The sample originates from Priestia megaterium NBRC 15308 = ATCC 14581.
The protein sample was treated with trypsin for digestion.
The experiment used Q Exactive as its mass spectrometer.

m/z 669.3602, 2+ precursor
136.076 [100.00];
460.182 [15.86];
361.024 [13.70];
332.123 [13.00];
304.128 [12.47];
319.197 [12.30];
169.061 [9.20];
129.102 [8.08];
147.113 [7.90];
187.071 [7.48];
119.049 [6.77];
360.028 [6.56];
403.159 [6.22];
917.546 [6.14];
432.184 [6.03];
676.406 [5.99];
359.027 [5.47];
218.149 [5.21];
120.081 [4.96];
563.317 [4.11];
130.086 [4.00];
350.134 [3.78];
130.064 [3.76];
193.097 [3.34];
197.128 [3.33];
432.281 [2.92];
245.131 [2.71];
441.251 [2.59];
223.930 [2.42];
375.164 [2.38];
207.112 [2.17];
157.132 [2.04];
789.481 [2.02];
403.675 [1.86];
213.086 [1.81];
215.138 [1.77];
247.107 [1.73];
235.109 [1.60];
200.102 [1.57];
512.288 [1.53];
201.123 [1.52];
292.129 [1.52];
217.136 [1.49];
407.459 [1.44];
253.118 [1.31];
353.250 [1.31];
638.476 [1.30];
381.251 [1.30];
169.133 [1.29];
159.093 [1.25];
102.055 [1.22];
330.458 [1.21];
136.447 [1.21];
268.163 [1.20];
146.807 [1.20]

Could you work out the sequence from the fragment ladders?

Given a precursor m/z of 669.3602 and a charge of 2+, the neutral mass equals 1336.706 Da.

y ladder, starting at 19.018 for water plus a proton, read from the C-terminus:
y1 147.113: +128.095 = K
y2 218.149: +71.036 = A
y3 319.197: +101.048 = T
y4 432.281: +113.084 = L/I
y5 563.317: +131.036 = M
y6 676.406: +113.089 = L/I
y7 789.481: +113.075 = L/I
y(n) 917.546: +128.065 = a gap, perhaps Q, or A + G
Between the last y ion and the whole peptide (MH+): 420.17 = a gap (residues unknown)

b ions read from the N-terminal end; the starting point is a proton (1.007):
b(n) 187.071: +186.064 = a gap, perhaps W, or A + D, or E + G
b(n) 350.134: +163.063 = Y

Joining the ladders at b 350.134 and y 917.546: 71.04 = A

These steps get as far as [gap 186.064]YA[gap 128.065]LLMLTAK, leaving the gaps open. Mass does not tell L from I, so L stands for either.

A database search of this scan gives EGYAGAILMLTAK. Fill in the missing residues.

186.064 Da is EG, whose residues add up to 186.064.
128.065 Da is GA, whose residues add up to 128.059.
The whole peptide comes to 1336.706 Da, against 1336.706 measured.

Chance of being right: 99%
Identified fragments:
y1	147.113
y2	218.149
y3	319.197
y4	432.281
y5	563.317
y6	676.406
y7	789.481
y9	917.546
b2	187.071
b3	350.134
y1-H2O	129.102
y1-NH3	130.086
y2-NH3	201.123
b2-H2O	169.061
b3-H2O	332.123
b4-H2O	403.159
b5-H2O	460.182
a1	102.055
int LT-H2O	197.128
int AGA	200.102
int LT	215.138
int LM-CO	217.136
int LM	245.131
int GYA	292.129
imm Y	136.076